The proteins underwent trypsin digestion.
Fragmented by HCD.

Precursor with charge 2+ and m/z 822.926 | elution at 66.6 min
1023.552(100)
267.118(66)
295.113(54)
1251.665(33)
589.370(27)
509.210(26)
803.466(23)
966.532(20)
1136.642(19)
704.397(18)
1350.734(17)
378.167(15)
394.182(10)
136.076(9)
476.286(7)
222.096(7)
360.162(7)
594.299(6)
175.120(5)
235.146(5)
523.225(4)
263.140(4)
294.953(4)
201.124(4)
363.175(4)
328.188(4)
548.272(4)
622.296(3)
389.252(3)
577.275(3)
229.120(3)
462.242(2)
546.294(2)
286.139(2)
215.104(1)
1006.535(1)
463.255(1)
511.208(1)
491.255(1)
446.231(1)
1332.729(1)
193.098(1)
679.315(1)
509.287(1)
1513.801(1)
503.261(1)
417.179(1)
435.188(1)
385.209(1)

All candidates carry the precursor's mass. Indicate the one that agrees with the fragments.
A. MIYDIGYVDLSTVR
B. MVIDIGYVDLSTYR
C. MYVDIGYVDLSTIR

C
Totals of matched b and y ions: 3 for A, 2 for B and 17 for C.

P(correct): 0.99
Peak identities:
136.08 → imm Y
175.12 → y1
201.12 → int. LS
215.10 → int. VD
229.12 → int. DI
235.15 → int. YV-28
263.14 → int. YV
267.12 → a2
286.14 → int. DIG
295.11 → b2
328.19 → int. VDI
378.17 → int. YVD
385.21 → int. VDIG
389.25 → y3
394.18 → b3
435.19 → int. GYVD
476.29 → y4
491.26 → int. YVDI
509.21 → b4
589.37 → y5
594.30 → a5
622.30 → b5
679.32 → b6
704.40 → y6
803.47 → y7
966.53 → y8
1006.54 → y9-17
1023.55 → y9
1136.64 → y10
1251.67 → y11
1332.73 → y12-18
1350.73 → y12
1513.80 → y13